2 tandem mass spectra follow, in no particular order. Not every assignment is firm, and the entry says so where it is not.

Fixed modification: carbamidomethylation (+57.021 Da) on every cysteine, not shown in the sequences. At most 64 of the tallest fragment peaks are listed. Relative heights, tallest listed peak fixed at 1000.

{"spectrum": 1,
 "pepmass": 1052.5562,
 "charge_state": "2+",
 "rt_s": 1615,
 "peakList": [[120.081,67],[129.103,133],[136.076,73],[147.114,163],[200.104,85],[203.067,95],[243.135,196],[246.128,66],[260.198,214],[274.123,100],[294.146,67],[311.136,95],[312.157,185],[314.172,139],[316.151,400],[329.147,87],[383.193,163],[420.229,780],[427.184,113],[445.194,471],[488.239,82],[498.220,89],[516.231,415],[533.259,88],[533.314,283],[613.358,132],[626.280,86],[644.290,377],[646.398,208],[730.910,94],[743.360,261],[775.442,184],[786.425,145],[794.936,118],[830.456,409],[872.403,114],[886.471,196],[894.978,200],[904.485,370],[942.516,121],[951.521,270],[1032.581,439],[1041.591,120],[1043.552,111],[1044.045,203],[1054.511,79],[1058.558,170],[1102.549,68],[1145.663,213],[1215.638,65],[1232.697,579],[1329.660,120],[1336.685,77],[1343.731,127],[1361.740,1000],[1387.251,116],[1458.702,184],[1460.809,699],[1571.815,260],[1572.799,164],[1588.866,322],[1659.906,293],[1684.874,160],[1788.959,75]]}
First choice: SDLEAQVESLKEELICLK
Match confidence: tentative
Alternatives: SDLEAQVESLKEELLCLK - tentative
I/L variants: identical fragment masses.
Precursor neutral mass: 2103.098 Da
Matched peaks, taking the likeliest candidate:
| m/z | ion |
|---|---|
| 129.103 | y1-H2O+ |
| 147.114 | y1+ |
| 200.104 | internal-AQ |
| 203.067 | b2+ |
| 243.135 | internal-LE |
| 246.128 | internal-IC-CO |
| 260.198 | y2+ |
| 274.123 | internal-IC |
| 311.136 | internal-EAQ-H2O |
| 314.172 | internal-LEA |
| 316.151 | b3+ |
| 329.147 | internal-EAQ |
| 420.229 | y3+ |
| 427.184 | b4-H2O+ |
| 445.194 | b4+ |
| 488.239 | a5+ |
| 498.220 | b5-H2O+ |
| 516.231 | b5+ |
| 533.314 | y4+ |
| 626.280 | b6-H2O+ |
| 644.290 | b6+ |
| 646.398 | y5+ |
| 730.910 | y12++ |
| 743.360 | b7+ |
| 775.442 | y6+ |
| 786.425 | y13-NH3++ |
| 794.936 | y13++ |
| 830.456 | y14++ |
| 872.403 | b8+ |
| 886.471 | y7-H2O+ |
| 894.978 | y15++ |
| 904.485 | y7+ |
| 942.516 | y16-H2O++ |
| 951.521 | y16++ |
| 1032.581 | y8+ |
| 1043.552 | parent-H2O++ |
| 1044.045 | parent-NH3++ |
| 1054.511 | b10-H2O+ |
| 1145.663 | y9+ |
| 1232.697 | y10+ |
| 1329.660 | b12+ |
| 1343.731 | y11-H2O+ |
| 1361.740 | y11+ |
| 1458.702 | b13+ |
| 1460.809 | y12+ |
| 1588.866 | y13+ |
| 1659.906 | y14+ |
| 1684.874 | b15+ |
| 1788.959 | y15+ |

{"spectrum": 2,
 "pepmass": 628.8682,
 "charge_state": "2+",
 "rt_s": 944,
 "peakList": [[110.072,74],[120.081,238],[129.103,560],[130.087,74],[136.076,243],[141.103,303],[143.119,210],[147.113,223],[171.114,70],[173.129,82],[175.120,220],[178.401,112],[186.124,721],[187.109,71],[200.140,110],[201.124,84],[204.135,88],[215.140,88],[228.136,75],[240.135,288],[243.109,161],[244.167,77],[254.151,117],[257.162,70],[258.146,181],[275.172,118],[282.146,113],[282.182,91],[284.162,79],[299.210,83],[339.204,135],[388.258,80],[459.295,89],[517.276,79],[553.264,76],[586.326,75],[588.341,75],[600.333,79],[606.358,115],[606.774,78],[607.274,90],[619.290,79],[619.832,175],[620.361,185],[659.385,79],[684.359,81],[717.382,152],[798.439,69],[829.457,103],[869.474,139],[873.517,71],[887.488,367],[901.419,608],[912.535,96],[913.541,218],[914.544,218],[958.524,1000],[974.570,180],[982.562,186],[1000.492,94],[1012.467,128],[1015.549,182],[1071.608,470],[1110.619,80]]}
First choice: KLQAELEGIQK
Match confidence: good
Alternatives: none
Precursor neutral mass: 1255.722 Da | Order taken from the database: K1-L2, A4-G8
Matched peaks:
| m/z | ion |
|---|---|
| 129.103 | y1-H2O+ |
| 130.087 | y1-NH3+ |
| 147.113 | y1+ |
| 257.162 | y2-H2O+ |
| 258.146 | y2-NH3+ |
| 275.172 | y2+ |
| 388.258 | y3+ |
| 798.439 | y7-H2O+ |
| 869.474 | b8+ |
| 887.488 | y8+ |
| 982.562 | b9+ |
| 1015.549 | y9+ |
| 1110.619 | b10+ |

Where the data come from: The peptides result from digestion with trypsin. Recorded with HCD fragmentation (instrument: Orbitrap Fusion Lumos).